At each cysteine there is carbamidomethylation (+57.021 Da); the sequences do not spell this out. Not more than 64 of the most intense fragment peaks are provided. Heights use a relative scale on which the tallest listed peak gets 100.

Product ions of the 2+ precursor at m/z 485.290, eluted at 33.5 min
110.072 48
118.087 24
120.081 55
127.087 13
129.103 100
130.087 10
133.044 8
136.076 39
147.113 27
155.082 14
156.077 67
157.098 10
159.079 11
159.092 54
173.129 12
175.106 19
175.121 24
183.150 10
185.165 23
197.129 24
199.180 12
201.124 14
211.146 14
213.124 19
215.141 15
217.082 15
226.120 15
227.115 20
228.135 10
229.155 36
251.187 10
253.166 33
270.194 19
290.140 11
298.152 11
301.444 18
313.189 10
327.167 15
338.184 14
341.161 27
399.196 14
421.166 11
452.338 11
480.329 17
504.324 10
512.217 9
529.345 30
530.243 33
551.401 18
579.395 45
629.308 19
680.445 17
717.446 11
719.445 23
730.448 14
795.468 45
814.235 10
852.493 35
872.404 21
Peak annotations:
y1	118.087
y2-H2O	157.098
y2	175.106
b2-NH3	253.166
b2	270.194
y3	290.140
a4	452.338
b4	480.329
a5	551.401
b5	579.395
b6	680.445
b7	795.468
b8	852.493
Leading candidate: LRPLVTDGV (confidence 0.99)
Molecular formula: C43H76N12O13
Theoretical neutral mass: 968.5655 Da
Share of listed intensity explained: 23%
Cleavages seen: 6 of 8
Taxon: Danio rerio
Neutral mass: 968.565 Da
Specificity: one end was not made by the enzyme
Residues the ladder does not order: L1-R2, P3-L4

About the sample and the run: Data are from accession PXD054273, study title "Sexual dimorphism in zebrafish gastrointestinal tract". The biological material was derived from Danio rerio. The protein sample was treated with trypsin for digestion. Instrument used: Q Exactive HF. Fragmentation used: HCD.